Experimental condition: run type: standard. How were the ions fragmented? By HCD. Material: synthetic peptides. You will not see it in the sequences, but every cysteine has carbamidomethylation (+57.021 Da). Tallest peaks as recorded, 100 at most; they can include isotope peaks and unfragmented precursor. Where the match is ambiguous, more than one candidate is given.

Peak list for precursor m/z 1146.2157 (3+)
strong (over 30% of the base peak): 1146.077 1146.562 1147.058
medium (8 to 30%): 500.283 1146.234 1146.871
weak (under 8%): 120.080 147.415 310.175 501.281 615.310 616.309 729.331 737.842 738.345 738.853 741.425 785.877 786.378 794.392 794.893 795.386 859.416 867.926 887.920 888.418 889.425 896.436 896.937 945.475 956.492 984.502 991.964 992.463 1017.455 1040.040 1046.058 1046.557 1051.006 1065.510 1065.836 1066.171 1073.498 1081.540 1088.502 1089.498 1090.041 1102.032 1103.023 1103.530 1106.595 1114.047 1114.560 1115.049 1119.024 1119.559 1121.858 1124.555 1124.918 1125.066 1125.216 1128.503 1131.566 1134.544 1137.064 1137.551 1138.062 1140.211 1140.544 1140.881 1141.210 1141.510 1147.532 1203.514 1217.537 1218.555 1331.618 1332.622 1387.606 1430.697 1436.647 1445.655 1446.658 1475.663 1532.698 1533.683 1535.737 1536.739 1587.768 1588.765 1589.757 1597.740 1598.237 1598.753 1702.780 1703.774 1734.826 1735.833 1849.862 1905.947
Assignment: AASIERLNEFDNNLFGISDLEAECLDPQQK
Probability: 99%
Elemental formula: C147H230N40O53S | Bonds covered: 15 of 29
Fragment matches: 500.283 is y(4), 615.310 is y(5) +D, 888.418 is y(7) +CL, 1017.455 is y(8) +E, 1088.502 is y(9) +A, 1217.537 is y(10) +E, 1445.655 is y(12) +DL, 1532.698 is y(13) +S, 1702.780 is y(15) +GI, 1849.862 is y(16) +F, 741.425 is b(7), 984.502 is b(9) +NE, 1131.566 is b(10) +F, 737.842 is b(13)^2 +DNN, 1587.768 is b(14) +L, 794.392 is b(14)^2, 1734.826 is b(15) +F, 867.926 is b(15)^2, 896.436 is b(16)^2 +G, 1114.560 is b(10)-NH3, 729.331 is b(13)-NH3^2, 785.877 is b(14)-NH3^2, 859.416 is b(15)-NH3^2, 887.920 is b(16)-NH3^2, 1102.032 is b(20)-NH3^2, 1140.211 is prec-H2O^3, 120.080 is imm(F), 501.281 is y(4) M+1, 616.309 is y(5) M+1, 738.345 is b(13)^2 M+1, 738.853 is b(13)^2 M+2, 786.378 is b(14)-NH3^2 M+1, 794.893 is b(14)^2 M+1, 889.425 is y(7) M+1, 896.937 is b(16)^2 M+1, 1089.498 is y(9) M+1, 1140.544 is prec-H2O^3 M+1, 1140.881 is prec-H2O^3 M+2, 1141.210 is prec-H2O^3 M+3, 1446.658 is y(12) M+1, 1588.765 is b(14) M+1, 1589.757 is b(14) M+2, 1703.774 is y(15) M+1, 1735.833 is b(15) M+1